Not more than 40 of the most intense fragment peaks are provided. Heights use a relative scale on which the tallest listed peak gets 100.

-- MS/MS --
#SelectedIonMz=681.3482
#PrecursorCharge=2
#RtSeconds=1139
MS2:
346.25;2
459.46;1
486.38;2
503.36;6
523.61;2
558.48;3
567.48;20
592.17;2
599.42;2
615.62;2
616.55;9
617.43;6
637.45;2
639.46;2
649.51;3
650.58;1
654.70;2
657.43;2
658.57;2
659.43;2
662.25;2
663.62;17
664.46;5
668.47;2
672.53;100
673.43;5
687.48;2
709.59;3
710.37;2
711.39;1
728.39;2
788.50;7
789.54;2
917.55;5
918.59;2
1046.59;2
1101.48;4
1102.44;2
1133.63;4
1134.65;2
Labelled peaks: 503.36: y4, 616.55: y5 +I, 788.50: y7 +TA, 917.55: y8 +E, 1133.63: y10 +SE, 567.48: y10++, 558.48: y10-H2O++, 657.43: b6-H2O, 728.39: b7-H2O, 672.53: precursor-H2O++, 789.54: y7 iso1, 918.59: y8 iso1, 1134.65: y10 iso1
ID: EVSEETAINNKK, probability 0.99
Modified residues: none; Calculated mass: 1360.6834 Da; Precursor mass error: -1.2 ppm; Intensity explained: 68%; Cleavages seen: 5 of 11; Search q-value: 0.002; Observed mass: 1360.682 Da

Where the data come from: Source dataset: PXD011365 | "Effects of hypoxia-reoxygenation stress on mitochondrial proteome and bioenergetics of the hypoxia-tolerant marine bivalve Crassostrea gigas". Sample from Magallana gigas. Sample details: material: gill mitochondria; extract: phosphoprotein-enriched mitochondrial proteins. The peptides result from digestion with trypsin. These are CID spectra. Low-resolution MS/MS; allow 0.5 m/z on fragment masses.